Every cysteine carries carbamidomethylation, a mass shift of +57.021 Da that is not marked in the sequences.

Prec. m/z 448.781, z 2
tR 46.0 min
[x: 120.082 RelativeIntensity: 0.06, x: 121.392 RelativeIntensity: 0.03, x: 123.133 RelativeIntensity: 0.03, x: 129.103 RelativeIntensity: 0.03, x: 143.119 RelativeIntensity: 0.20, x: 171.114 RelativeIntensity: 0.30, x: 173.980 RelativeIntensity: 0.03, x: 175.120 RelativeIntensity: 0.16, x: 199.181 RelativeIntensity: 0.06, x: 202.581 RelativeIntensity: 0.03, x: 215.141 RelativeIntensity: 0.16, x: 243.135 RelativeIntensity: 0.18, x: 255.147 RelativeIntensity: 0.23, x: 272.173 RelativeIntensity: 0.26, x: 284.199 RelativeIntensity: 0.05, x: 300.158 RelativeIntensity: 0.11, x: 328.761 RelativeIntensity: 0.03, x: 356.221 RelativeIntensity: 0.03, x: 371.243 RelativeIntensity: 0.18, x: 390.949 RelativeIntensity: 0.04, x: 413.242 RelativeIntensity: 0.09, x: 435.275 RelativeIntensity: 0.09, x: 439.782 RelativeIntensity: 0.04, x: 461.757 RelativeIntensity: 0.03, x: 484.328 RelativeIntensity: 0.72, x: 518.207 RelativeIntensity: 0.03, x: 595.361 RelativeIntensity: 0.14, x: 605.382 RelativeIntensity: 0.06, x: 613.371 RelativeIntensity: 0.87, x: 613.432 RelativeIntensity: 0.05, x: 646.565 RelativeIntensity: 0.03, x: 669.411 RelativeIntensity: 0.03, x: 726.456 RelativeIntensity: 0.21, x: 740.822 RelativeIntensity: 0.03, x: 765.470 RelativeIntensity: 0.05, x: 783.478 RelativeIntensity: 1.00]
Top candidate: LGLELVPR
Estimated confidence: 0.99
Formula: C41H73N11O11; Intensity explained: 88%; Precursor neutral mass: 895.547 Da
Peak identities: 175.120 [y1]; 272.173 [y2]; 371.243 [y3]; 484.328 [y4]; 613.371 [y5]; 726.456 [y6]; 783.478 [y7]; 171.114 [b2]; 284.199 [b3]; 413.242 [b4]; 255.147 [y2-NH3]; 595.361 [y5-H2O]; 765.470 [y7-H2O]; 143.119 [a2]; 439.782 [parent-H2O++]; 215.141 [int(LE-CO)]; 243.135 [int(LE)]; 300.158 [int(GLE)]; 356.221 [int(LEL)]

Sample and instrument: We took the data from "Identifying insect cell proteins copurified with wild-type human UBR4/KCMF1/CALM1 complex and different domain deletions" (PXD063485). Sample source (organism): Trichoplusia ni. Digestion: trypsin. The mass spectrometer used was Orbitrap Exploris 480, with HCD as the fragmentation method.